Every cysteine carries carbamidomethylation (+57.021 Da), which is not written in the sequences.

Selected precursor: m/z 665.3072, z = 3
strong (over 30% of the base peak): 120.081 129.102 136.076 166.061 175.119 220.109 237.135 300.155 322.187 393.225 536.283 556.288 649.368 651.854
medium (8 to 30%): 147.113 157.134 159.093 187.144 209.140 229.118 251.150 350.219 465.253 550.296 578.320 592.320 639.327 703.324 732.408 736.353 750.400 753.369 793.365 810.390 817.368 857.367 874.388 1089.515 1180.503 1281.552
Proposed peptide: VHLDAITSDN[Ammonia-loss]AGNM[Oxidation]YAFR
Match confidence: likely, 70%
Could also be: another sequence or form, unlikely, 30%
Fragment assignments:
* 120.08 = immonium F
* 136.08 = immonium Y
* 175.12 = y1
* 209.14 = a2
* 229.12 = int(LD)
* 237.14 = b2
* 251.15 = int(HL)
* 300.16 = int(LDA)
* 322.19 = y2
* 350.22 = b3
* 393.23 = y3
* 536.28 = b5
* 556.29 = y4
* 639.33 = y5-CH4SO
* 649.37 = b6
* 703.32 = y5
* 732.41 = b7-H2O
* 753.37 = y6-CH4SO
* 810.39 = y7-CH4SO
* 817.37 = y6
* 857.37 = y7-NH3
* 874.39 = y7
* 1180.50 = y11-CH4SO
* 1281.55 = y12-CH4SO

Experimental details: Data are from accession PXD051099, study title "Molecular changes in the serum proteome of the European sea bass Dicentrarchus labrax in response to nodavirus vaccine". The specimen is from Dicentrarchus labrax. Experimental condition: material: blood serum. Digest: trypsin. Acquisition instrument: Orbitrap Exploris 480.